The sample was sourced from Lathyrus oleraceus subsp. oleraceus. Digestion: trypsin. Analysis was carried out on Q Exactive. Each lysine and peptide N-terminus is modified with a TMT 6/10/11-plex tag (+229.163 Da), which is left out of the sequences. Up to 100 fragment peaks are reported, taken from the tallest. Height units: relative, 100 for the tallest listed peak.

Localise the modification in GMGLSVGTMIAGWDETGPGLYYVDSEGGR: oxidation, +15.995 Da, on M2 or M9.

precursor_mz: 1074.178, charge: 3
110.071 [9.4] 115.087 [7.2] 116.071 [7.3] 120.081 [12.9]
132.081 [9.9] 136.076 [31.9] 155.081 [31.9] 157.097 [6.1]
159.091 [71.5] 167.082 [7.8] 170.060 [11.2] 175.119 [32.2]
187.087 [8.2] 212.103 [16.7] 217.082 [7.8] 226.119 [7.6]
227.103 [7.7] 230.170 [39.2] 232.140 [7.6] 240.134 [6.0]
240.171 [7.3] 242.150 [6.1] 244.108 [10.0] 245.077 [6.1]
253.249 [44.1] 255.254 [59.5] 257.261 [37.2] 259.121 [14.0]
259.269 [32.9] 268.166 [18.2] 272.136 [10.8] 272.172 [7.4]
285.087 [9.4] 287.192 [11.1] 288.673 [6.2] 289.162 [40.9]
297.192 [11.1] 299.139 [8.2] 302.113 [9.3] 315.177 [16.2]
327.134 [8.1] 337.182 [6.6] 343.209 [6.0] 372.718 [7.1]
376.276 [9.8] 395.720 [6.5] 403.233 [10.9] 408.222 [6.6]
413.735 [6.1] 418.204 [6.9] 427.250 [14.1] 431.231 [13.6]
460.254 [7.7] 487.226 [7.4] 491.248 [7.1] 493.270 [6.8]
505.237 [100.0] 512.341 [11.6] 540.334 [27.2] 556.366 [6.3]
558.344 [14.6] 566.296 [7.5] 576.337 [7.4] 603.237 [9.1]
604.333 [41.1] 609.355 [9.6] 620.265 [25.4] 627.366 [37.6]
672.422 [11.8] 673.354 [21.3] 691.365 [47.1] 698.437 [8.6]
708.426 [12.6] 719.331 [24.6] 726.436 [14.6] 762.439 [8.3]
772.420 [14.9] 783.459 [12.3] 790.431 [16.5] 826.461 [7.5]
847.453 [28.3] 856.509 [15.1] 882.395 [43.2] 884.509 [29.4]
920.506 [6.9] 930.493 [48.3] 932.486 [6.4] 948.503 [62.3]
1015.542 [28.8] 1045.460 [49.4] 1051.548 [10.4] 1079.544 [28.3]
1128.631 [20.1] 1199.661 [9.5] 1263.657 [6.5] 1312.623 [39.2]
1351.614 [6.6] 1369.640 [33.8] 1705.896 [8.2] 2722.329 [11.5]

Modified at M2: GM(+15.99)GLSVGTMIAGWDETGPGLYYVDSEGGR. b4 at 604.333, b5 at 691.365 and b8 at 948.503 will fit M2 but will not fit M9.

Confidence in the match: confident, 99%
Peak identities: y1 = 175.119, y2 = 232.140, y3 = 289.162, y4 = 418.204, y5 = 505.237, y6 = 620.265, y7 = 719.331, y8 = 882.395, y9 = 1045.460, y12 = 1312.623, y13 = 1369.640, b1 = 287.192, b3 = 491.248, b4 = 604.333, b5 = 691.365, b6 = 790.431, b7 = 847.453, b8 = 948.503, b9 = 1079.544, b11 = 1263.657, y3-NH3 = 272.136, y5-H2O = 487.226, y6-NH3 = 603.237, b3-CH4SO = 427.250, b4-CH4SO = 540.334, b5-CH4SO = 627.366, b5-H2O = 673.354, b6-CH4SO = 726.436, b6-H2O = 772.420, b7-CH4SO = 783.459, b8-CH4SO = 884.509, b8-H2O = 930.493, b9-CH4SO = 1015.542, b10-CH4SO = 1128.631, b11-CH4SO = 1199.661, a4 = 576.337, a6 = 762.439, a8 = 920.506, a9 = 1051.548, internal GP = 155.081, internal VG = 157.097, internal GPG = 212.103, internal SE = 217.082, internal IAG = 242.150, internal GW = 244.108, internal DE = 245.077, internal PGL = 268.166, internal YY-CO = 299.139, internal WD = 302.113, internal YY = 327.134, internal PGLY = 431.231, immonium Y = 136.076, immonium W = 159.091, whole tag = 230.170